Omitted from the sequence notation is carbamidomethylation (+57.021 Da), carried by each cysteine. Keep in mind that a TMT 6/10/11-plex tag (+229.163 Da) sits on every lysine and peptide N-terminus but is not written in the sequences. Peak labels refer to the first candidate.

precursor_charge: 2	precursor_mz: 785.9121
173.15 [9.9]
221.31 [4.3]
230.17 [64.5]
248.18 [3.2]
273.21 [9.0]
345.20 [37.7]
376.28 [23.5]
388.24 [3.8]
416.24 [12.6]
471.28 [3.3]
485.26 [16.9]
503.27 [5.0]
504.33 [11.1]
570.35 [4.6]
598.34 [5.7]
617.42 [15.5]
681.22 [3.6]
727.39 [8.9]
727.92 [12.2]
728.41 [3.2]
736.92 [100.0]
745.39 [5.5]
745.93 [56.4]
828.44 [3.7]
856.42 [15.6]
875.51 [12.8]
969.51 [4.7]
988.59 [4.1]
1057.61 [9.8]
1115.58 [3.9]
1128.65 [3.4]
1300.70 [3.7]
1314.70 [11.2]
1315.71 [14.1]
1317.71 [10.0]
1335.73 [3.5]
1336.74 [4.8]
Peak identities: 376.28 y1 +K; 504.33 y2 +Q; 617.42 y3 +L; 875.51 y5 +EE; 988.59 y6 +L; 345.20 b1 +D; 416.24 b2 +A; 1057.61 y7-H3PO4; 1128.65 y8-H3PO4; 485.26 b3-H3PO4; 598.34 b4-H3PO4; 727.39 b5-H3PO4; 856.42 b6-H3PO4; 969.51 b7-H3PO4; 388.24 a2; 736.92 p-H3PO4 2+; 230.17 tag ion
Peptide call: DAS(+79.97)LEELQK
Probability correct: 99%
Elemental formula: C59[13C]8H114N13[15N]2O25P; Monoisotopic mass: 1569.8057 Da; Error: +2.5 ppm; Intensity explained: 67%; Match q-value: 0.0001; Precursor neutral mass: 1569.810 Da; Stretches of unproven order: none

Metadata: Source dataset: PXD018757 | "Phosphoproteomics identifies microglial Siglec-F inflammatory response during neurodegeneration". Derived from Mus musculus. Sample conditions: method: TMT labelled, phosphopeptide enrichment, LC-MS/MS. Proteins were proteolysed with trypsin. Fragmentation by HCD.